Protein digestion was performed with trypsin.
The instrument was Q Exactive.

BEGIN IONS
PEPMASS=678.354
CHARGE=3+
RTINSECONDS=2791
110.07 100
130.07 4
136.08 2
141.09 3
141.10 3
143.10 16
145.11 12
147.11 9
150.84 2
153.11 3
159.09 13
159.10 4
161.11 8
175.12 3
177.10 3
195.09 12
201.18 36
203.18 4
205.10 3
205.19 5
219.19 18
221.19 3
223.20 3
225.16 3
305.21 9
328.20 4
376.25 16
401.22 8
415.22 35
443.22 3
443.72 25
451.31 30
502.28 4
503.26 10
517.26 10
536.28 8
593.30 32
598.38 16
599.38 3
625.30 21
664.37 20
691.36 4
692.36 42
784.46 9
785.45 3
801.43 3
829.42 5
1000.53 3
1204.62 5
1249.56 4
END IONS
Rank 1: (+304.21)-AC(+57.02)GVHGFTDWFK(+304.21)
P(correct): 99%
Could also be: none in contention
Modifications: an iTRAQ 8-plex tag on the N-terminus, carbamidomethylation on C2 and an iTRAQ 8-plex tag on K12; Monoisotopic mass: 2032.0450 Da; Matched intensity: 70%; Order not fixed by the main ion series: T8-D9
Ions assigned: 110.07 (immonium H); 159.09 (immonium W); 177.10 (int GF-CO); 195.09 (int HG); 205.10 (int GF); 305.21 (cleaved tag); 376.25 (b1); 415.22 (b5^2); 443.72 (b6^2); 451.31 (y1); 517.26 (b7^2); 536.28 (b2); 593.30 (b3); 598.38 (y2); 625.30 (b9^2); 664.37 (a4); 692.36 (b4); 784.46 (y3); 801.43 (a5); 829.42 (b5); 1000.53 (y5); 1204.62 (y7)